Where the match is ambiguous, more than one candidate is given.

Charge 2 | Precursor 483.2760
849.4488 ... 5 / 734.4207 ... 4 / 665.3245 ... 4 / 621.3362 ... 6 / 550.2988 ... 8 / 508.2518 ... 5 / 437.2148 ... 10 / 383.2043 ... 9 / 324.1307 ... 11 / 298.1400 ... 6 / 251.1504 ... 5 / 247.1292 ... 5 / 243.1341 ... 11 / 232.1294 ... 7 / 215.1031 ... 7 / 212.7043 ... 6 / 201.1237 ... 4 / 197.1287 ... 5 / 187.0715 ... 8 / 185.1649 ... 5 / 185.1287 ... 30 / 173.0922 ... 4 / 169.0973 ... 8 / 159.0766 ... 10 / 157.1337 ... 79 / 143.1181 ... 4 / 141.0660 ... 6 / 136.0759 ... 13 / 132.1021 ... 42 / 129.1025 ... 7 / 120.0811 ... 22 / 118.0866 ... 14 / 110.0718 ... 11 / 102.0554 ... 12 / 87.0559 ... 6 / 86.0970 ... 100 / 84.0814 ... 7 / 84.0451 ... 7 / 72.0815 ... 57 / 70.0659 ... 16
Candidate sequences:
- ALGEHLLNV (prob. 98%)
Mass error: +3.4 ppm
Share of listed intensity explained: 66%
Source protein: Bromodomain adjacent to zinc finger domain protein 2B (BAZ2B, Q9UIF8)
Protein positions: 1161-1169
Taxon: Homo sapiens
Residues whose order the peaks leave open: A1-L2, G3-H5
What each peak is:
72.0815  V immonium
84.0451  E-H2O immonium
86.0970  L/I immonium
87.0559  N immonium
102.0554  E immonium
110.0718  H immonium
118.0866  y(1)+
157.1337  a(2)+
159.0766  internal GE-CO
185.1287  b(2)+
187.0715  internal GE
215.1031  y(2)-NH3+
232.1294  y(2)+
251.1504  internal HL
324.1307  internal GEH
437.2148  internal LGEH
508.2518  b(5)+
621.3362  b(6)+
734.4207  b(7)+

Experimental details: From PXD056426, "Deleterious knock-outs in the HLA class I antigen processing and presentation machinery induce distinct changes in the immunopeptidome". The sample was sourced from Homo sapiens. The sample: strain: HAP1; material: cultured cells; extract: HLA class I immunopeptides (W6/32 immunoprecipitation). Measurement was carried out with no protease digestion. For these measurements the instrument was Q Exactive HF and fragmentation was done by HCD.